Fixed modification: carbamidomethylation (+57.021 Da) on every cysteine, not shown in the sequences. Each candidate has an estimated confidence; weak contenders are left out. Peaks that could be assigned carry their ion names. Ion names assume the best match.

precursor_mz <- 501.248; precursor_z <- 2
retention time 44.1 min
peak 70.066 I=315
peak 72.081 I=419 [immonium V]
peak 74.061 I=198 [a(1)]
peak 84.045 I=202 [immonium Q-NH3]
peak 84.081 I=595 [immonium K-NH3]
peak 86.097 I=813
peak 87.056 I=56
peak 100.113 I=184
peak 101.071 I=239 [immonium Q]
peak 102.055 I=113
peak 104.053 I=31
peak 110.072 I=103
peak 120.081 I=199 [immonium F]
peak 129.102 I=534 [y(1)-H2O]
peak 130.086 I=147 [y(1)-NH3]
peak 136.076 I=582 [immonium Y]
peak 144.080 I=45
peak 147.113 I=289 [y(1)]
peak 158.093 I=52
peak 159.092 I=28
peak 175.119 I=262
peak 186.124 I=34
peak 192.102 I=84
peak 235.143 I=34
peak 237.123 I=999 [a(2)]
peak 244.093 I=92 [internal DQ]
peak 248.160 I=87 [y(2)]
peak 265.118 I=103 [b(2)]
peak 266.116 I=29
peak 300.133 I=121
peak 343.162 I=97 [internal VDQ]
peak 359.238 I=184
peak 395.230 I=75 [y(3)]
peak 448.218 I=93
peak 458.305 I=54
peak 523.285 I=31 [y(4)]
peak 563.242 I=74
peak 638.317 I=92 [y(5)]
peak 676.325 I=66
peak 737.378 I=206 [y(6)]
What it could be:
* TYVDQFTK, 99%
PTMs: none | Formula: C46H68N10O15 | Matched intensity: 65%

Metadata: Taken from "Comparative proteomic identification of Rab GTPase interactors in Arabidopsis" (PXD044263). Sample: Arabidopsis thaliana. Sample conditions: strain: Col-0; material: roots; treatment: naphthyl acetic acid; dose: 5 µM; time: 3 days after treatment (17 days growth); medium: 0.3x Murashige and Skoog, 1% sucrose, liquid; extract: anti-GFP co-immunoprecipitation of crosslinked microsomes. Protease for the digest: trypsin. The measurements were made on Q Exactive.